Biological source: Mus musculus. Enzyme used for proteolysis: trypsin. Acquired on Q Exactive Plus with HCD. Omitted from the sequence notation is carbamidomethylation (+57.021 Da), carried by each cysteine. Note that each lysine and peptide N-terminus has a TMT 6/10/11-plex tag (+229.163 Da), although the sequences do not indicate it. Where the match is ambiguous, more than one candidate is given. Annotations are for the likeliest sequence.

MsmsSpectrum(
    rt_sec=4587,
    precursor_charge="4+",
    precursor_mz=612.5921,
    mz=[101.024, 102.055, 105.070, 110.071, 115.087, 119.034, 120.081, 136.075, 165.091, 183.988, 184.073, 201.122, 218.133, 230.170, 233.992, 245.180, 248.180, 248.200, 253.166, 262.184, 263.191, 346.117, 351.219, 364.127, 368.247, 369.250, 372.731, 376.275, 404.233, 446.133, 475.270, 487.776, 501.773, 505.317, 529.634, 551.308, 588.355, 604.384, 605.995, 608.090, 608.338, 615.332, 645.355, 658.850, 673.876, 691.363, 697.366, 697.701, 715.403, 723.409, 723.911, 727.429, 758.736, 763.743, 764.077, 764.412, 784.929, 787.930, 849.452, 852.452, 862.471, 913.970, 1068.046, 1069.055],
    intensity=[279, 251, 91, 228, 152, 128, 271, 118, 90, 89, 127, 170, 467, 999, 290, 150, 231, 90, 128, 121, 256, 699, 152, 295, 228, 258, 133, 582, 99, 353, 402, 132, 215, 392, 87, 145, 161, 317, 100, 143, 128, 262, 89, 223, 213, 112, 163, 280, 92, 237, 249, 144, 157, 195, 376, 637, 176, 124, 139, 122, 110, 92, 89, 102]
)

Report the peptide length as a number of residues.
17 amino acid residues.

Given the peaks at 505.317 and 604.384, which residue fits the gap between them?
The gap equals 99.067 and corresponds to valine (V), which has a residue mass of 99.068.

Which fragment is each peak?
y(1) at 376.275 | y(2) at 505.317 | y(2)++ at 253.166 | y(3) at 604.384 | y(5) at 862.471 | y(9)++ at 673.876 | y(10)++ at 723.409 | y(11)++ at 787.930 | y(12)++ at 852.452 | b(2) at 404.233 | b(3) at 475.270 | b(4) at 588.355 | b(5)++ at 372.731 | b(7)++ at 501.773 | b(8)++ at 551.308 | b(9)++ at 615.332 | b(10)++ at 658.850 | b(16)+++ at 691.363 | b(5)-NH3 at 727.429 | b(12)-NH3++ at 784.929 | b(13)-NH3++ at 849.452 | b(14)-NH3++ at 913.970 | parent-H2O++++ at 608.090 | parent-NH3++++ at 608.338 | imm(E) at 102.055 | tag ion at 230.170 | y(10)++ 13C at 723.911

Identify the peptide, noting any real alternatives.
SSALREEVQSLREEVEK, 99%